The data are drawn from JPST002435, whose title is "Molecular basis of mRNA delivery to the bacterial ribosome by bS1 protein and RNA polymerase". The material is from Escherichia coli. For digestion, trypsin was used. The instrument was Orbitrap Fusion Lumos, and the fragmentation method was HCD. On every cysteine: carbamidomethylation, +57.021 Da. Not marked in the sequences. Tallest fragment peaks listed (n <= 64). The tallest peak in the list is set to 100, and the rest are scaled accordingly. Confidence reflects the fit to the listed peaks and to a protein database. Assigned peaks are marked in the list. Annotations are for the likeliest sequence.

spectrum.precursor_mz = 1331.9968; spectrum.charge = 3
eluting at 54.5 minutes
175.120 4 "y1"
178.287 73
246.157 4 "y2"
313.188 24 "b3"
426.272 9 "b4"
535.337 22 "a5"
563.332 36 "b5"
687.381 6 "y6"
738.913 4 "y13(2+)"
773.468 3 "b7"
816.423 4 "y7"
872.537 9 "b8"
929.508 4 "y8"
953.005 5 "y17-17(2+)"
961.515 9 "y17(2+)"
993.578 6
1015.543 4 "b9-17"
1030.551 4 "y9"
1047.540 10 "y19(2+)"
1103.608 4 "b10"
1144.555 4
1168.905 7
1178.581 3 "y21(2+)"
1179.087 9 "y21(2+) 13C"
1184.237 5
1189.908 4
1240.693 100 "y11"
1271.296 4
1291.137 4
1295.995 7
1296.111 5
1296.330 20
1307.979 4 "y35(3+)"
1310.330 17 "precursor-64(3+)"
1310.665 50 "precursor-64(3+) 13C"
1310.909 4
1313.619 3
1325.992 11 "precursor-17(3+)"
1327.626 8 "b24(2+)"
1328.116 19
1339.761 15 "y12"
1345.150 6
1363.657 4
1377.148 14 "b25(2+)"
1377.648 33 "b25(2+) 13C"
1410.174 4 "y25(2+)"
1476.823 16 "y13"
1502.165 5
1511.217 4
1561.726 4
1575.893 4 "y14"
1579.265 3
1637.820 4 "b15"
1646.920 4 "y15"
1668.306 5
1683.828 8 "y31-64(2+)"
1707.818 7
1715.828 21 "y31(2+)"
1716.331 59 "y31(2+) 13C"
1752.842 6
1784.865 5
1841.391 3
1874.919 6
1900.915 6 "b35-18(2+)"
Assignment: AIQLHPLVCAAYNADFDGDQM(ox)AVHVPLTLEAQLEAR as its M+1 isotope (0.75); else AIQLHPLVCAAYN(deam)ADFDGDQM(ox)AVHVPLTLEAQLEAR (0.10)
Organism: Escherichia coli | Neutral mass: 3992.969 Da (M+1 peak)